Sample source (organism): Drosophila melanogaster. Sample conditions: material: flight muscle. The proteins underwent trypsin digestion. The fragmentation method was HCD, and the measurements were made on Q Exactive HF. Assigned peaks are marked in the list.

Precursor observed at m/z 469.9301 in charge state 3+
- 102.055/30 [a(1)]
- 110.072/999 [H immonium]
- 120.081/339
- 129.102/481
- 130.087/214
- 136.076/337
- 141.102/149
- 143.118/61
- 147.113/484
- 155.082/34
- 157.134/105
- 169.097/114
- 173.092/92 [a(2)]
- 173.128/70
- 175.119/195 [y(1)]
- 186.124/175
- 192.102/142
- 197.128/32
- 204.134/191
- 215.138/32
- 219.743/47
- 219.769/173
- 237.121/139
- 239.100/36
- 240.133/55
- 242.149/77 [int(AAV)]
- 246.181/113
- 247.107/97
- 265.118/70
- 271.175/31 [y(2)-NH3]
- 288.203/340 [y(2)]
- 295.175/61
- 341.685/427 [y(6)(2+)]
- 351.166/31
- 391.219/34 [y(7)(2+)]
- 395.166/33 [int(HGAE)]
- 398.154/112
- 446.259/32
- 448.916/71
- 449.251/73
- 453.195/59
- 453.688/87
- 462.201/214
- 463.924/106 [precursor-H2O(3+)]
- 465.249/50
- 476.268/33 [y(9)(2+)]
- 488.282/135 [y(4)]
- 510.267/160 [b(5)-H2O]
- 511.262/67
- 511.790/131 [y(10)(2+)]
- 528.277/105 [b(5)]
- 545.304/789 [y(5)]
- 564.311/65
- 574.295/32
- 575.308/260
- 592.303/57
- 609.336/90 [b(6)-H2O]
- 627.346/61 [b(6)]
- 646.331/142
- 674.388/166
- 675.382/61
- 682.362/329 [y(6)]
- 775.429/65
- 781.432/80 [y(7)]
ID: EAK(cam)AAVVHGAELR - favoured, 65% / E(cam)AKAAVVHGAELR - outside chance, 5% / (cam)-EAKAAVVHGAELR - outside chance, 5%
Observed mass: 1406.768 Da